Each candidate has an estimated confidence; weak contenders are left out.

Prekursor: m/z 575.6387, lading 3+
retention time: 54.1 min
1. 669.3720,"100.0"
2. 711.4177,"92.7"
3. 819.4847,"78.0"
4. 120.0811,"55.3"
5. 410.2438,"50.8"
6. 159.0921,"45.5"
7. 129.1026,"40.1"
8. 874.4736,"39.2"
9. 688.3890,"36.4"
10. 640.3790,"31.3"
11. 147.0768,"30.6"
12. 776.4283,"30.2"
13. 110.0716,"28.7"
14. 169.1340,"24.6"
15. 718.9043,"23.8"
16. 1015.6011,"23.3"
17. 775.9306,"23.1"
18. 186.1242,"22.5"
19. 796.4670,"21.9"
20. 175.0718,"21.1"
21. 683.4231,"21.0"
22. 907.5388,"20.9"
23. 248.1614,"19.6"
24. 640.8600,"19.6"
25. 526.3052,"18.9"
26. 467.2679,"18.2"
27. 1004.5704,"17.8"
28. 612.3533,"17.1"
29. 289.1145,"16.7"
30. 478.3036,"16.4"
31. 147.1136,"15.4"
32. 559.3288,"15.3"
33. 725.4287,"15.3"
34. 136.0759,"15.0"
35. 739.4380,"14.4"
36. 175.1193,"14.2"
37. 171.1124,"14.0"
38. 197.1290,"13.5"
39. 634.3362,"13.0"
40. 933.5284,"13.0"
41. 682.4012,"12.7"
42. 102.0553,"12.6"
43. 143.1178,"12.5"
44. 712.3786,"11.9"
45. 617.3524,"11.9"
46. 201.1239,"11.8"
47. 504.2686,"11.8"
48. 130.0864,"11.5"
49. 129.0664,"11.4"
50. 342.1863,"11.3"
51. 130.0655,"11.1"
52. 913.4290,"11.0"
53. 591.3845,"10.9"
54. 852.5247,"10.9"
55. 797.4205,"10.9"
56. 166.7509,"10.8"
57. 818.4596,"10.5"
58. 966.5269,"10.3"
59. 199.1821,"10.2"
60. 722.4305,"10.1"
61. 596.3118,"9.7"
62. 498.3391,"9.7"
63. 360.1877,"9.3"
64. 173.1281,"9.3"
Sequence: SSNVGYLAHAIHQVTK (0.99)
Theoretical neutral mass: 1723.9006 Da
Mass error: -3.6 ppm
Bond coverage: 12 of 15
Precursor neutral mass: 1723.894 Da
Residues the ladder does not order: H12-V14
Labelled peaks: y1+ (147.11) | y2+ (248.16) | y5+ (612.35) | y6+ (725.43) | y7+ (796.47) | y8+ (933.53) | y8++ (467.27) | y9+ (1004.57) | y10++ (559.33) | y11++ (640.86) | y12++ (669.37) | y13++ (718.90) | y14++ (775.93) | b2+ (175.07) | b3+ (289.11) | y1-H2O+ (129.10) | y1-NH3+ (130.09) | a2+ (147.08) | Imm-H (110.07) | Imm-Y (136.08) | y14++ isotope (776.43)
Likely interfering peptide: IKPVVDSLWALEEVK (3+), giving y4+ (504.27) | y5+ (617.35) | y6+ (688.39) | b7+ (739.44) | b8+ (852.52) | y7+ (874.47)

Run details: Organism: Homo sapiens. Sample conditions: clinical group: histologically normal; time: adult; material: retina; extract: SDS-PAGE gel protein fractionation; method: gel fractionation, LTQ Orbitrap Velos; fraction: 17. Fragmentation | HCD.